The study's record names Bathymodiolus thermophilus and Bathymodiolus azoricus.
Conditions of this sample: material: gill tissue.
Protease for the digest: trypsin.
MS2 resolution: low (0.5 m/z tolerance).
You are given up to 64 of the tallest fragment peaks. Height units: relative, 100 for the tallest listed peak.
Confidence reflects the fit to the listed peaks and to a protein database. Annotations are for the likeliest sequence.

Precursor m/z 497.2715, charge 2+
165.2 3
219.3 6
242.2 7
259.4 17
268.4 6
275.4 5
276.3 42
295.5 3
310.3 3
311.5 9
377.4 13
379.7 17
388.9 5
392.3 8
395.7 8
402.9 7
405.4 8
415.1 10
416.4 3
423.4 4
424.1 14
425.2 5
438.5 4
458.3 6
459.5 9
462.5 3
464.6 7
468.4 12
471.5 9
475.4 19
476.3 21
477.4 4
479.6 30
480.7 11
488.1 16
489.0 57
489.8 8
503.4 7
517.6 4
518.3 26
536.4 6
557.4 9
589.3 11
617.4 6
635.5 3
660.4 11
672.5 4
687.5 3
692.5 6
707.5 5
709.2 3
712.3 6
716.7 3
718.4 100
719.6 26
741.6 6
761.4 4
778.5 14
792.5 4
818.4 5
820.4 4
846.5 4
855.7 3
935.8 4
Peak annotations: y6+ or b6+ at 718.4 | y2+ or b2+ at 276.3 | b4+ at 518.3 | y4+ at 476.3 | b2-NH3+ or y2-NH3+ at 259.4 | prec-H2O++ at 488.1 | y7++ at 424.1 | y3+ or a3+ at 377.4 | y5+ at 589.3 | b3+ at 405.4 | y4-H2O+ at 458.3 | b5+ at 617.4 | y4+ isotope at 477.4 | y7+ at 846.5
Peptide matches: {"FQELVTTR": "99%"}
Calculated monoisotopic mass: 992.5291 Da
Cleavages seen: 4 of 7
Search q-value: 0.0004
Neutral mass: 992.528 Da
Order taken from the database: Q2-E3, T6-R8